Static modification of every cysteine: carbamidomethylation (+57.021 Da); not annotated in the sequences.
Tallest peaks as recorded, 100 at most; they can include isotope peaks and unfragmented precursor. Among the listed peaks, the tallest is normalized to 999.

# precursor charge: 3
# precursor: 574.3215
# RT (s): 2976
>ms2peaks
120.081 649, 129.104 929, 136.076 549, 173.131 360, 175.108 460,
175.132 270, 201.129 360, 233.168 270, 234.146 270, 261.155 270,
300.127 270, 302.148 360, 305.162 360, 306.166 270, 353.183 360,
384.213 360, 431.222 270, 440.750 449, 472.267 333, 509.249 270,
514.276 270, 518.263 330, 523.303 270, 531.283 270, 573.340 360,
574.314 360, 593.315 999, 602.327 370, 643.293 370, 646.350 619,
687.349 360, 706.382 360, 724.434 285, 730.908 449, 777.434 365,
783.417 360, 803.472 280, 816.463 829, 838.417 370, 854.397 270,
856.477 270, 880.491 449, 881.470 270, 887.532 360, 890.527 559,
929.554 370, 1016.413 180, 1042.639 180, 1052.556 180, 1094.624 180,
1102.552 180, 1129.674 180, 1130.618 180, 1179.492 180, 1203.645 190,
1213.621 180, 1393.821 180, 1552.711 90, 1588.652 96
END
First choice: LFTTESLIGLKNQEK
Confidence in the match: confident, 99%
Modified residues: none
Elemental formula: C77H129N19O25
Calculated monoisotopic mass: 1719.9407 Da
Matched intensity: 24%
Precursor neutral mass: 1719.943 Da
Order taken from the database: L1-F2, T3-E5, G9-L10, N12-K15
Fragment ions: imm(F) at 120.081, y1-H2O at 129.104, a2 at 233.168, y4 at 518.263, y5 at 646.350, y13++ at 730.908, y7 at 816.463, y8 at 929.554, y9 at 1042.639, y10 at 1129.674

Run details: Origin (species): Cyprinus carpio. Recorded for this sample: material: skin mucus; treatment: Ichthyophthirius multifiliis exposure by cohabitation; time: 9 days post-exposure; group: exposed 9 days. Digest: trypsin. The experiment used TripleTOF 5600 as its mass spectrometer.